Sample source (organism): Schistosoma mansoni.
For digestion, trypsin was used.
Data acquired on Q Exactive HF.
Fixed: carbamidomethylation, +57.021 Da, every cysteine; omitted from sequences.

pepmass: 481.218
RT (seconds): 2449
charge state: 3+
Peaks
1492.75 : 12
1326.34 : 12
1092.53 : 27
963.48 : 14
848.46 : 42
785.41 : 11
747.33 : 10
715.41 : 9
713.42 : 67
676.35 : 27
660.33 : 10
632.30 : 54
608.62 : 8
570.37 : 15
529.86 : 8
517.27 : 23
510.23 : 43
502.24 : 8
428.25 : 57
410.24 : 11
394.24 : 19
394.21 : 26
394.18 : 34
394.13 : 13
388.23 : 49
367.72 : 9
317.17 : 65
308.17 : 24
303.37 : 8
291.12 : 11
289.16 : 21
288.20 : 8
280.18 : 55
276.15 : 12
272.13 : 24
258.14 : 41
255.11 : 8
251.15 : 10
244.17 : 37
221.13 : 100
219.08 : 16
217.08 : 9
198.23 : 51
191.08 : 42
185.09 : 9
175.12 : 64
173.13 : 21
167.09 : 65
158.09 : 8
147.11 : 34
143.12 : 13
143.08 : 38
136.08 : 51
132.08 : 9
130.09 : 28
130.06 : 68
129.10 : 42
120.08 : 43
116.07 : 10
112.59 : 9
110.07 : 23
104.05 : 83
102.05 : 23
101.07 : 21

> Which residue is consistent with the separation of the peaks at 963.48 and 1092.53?
Observed difference: 129.05. Matching residue: glutamate (E). Residue mass: 129.04.

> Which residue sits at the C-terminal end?
Residue: lysine (K).

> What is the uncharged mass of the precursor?
1440.632 Da, the result of (m/z minus 1.00728) times 3.

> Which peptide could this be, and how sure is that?
MSMEDYDRPLGK (confidence 0.99)

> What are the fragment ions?
104.05 -> immonium M; 136.08 -> immonium Y; 191.08 -> a2; 129.10 -> y1-H2O; 848.46 -> y7; 147.11 -> y1; 130.09 -> y1-NH3; 1092.53 -> y9; 102.05 -> immonium E; 219.08 -> b2; 570.37 -> y5; 963.48 -> y8

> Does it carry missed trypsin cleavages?
No missed sites.

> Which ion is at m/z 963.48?
m/z 963.48: y8, the last 8 residues (DYDRPLGK), charge 1+.

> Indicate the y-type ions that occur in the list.
y1, y5, y7, y8 and y9.

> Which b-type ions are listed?
b2.